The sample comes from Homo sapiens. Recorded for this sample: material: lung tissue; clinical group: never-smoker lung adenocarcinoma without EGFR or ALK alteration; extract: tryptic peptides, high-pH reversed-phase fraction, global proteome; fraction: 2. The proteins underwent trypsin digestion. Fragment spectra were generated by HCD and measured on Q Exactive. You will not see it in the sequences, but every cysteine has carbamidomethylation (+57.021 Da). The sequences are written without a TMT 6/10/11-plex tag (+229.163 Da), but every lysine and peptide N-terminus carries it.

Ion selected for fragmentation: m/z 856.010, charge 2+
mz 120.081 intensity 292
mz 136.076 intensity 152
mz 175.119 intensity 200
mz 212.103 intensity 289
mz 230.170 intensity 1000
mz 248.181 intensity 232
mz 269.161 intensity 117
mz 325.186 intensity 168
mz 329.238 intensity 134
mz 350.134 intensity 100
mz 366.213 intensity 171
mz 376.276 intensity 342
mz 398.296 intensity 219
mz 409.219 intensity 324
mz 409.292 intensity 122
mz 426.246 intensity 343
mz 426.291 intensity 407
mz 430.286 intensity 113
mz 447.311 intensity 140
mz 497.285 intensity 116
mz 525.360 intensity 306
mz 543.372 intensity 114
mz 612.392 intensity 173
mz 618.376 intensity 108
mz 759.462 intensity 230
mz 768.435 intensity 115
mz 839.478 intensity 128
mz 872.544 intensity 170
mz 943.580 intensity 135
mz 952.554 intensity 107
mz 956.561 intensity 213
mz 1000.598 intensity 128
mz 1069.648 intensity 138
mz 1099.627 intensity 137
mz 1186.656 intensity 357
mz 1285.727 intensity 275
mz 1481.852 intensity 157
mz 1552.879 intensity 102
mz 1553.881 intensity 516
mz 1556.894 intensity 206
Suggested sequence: PVVSFIAGLTAPPGR
Confidence in the match: secure
Modifications: only the fixed ones
Chemical formula: C77[13C]4H132N19[15N]O20
Intensity explained: 59%
Cleavages seen: 10 of 14
Source protein: Succinate--CoA ligase [ADP/GDP-forming] subunit alpha, mitochondrial (SUCLG1, P53597)
Protein positions: 281-295
Protein's organism: Homo sapiens
Observed mass: 1710.005 Da
Fragment ions:
mz 120.081 intensity 292 imm F
mz 136.076 intensity 152 n/a
mz 175.119 intensity 200 y1
mz 212.103 intensity 289 n/a
mz 230.170 intensity 1000 cleaved tag
mz 248.181 intensity 232 n/a
mz 269.161 intensity 117 n/a
mz 325.186 intensity 168 n/a
mz 329.238 intensity 134 n/a
mz 350.134 intensity 100 n/a
mz 366.213 intensity 171 n/a
mz 376.276 intensity 342 n/a
mz 398.296 intensity 219 a2
mz 409.219 intensity 324 y4-NH3
mz 409.292 intensity 122 n/a
mz 426.246 intensity 343 y4
mz 426.291 intensity 407 b2
mz 430.286 intensity 113 n/a
mz 447.311 intensity 140 n/a
mz 497.285 intensity 116 y5
mz 525.360 intensity 306 b3
mz 543.372 intensity 114 n/a
mz 612.392 intensity 173 b4
mz 618.376 intensity 108 n/a
mz 759.462 intensity 230 b5
mz 768.435 intensity 115 y8
mz 839.478 intensity 128 y9
mz 872.544 intensity 170 b6
mz 943.580 intensity 135 b7
mz 952.554 intensity 107 y10
mz 956.561 intensity 213 n/a
mz 1000.598 intensity 128 b8
mz 1069.648 intensity 138 n/a
mz 1099.627 intensity 137 y11
mz 1186.656 intensity 357 y12
mz 1285.727 intensity 275 y13
mz 1481.852 intensity 157 n/a
mz 1552.879 intensity 102 n/a
mz 1553.881 intensity 516 n/a
mz 1556.894 intensity 206 n/a